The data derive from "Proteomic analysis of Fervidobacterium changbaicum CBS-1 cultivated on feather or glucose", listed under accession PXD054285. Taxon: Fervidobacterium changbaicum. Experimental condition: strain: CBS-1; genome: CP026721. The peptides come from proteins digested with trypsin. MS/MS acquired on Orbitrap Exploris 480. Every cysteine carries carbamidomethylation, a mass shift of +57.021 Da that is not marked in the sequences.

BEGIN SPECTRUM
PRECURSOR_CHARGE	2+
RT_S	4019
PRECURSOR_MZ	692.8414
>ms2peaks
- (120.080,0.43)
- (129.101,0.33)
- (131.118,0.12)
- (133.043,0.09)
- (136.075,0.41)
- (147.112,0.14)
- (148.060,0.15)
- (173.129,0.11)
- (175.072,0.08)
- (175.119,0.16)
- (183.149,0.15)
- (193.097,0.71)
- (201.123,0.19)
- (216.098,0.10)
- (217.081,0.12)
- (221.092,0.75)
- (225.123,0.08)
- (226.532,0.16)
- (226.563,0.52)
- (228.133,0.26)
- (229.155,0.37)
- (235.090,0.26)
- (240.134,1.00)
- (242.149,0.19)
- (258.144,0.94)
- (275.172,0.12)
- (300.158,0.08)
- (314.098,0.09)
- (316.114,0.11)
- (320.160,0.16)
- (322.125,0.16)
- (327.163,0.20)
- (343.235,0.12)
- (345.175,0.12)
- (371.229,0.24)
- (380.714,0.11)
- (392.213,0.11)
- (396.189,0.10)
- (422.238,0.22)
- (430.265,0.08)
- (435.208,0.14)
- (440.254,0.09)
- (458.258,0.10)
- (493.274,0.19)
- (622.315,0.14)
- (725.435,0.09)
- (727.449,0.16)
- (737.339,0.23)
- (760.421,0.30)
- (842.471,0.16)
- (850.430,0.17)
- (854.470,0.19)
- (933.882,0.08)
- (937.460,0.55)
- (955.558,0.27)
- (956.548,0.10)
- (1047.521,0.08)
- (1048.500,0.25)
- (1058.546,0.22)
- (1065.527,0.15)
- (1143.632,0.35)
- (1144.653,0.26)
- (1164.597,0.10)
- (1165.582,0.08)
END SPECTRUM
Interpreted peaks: 258.144 (y2-NH3) | 221.092 (b2) | 193.097 (a2) | 937.460 (y8) | 120.080 (immonium F) | 136.075 (immonium Y) | 129.101 (y1-H2O) | 228.133 (int VQ) | 1048.500 (y9-NH3) | 737.339 (y6) | 422.238 (y3) | 201.123 (int SL) | 493.274 (y4) | 850.430 (y7) | 320.160 (b3) | 1065.527 (y9) | 622.315 (y5) | 147.112 (y1) | 275.172 (y2) | 173.129 (int SL-CO) | 316.114 (int DEA) | 216.098 (int QS) | 1164.597 (y10) | 1047.521 (y9-H2O)
Sequence: GYVQSLDEAFQK [99%]
Modified residues: none
Molecular formula: C62H93N15O21
Mass error: +0.9 ppm
Bond coverage: 10 of 11
Source protein: PHP domain-containing protein (CBS1_01260, A0ABX5QPY0)
Position in protein: 143-154
Order not fixed by the main ion series: G1-Y2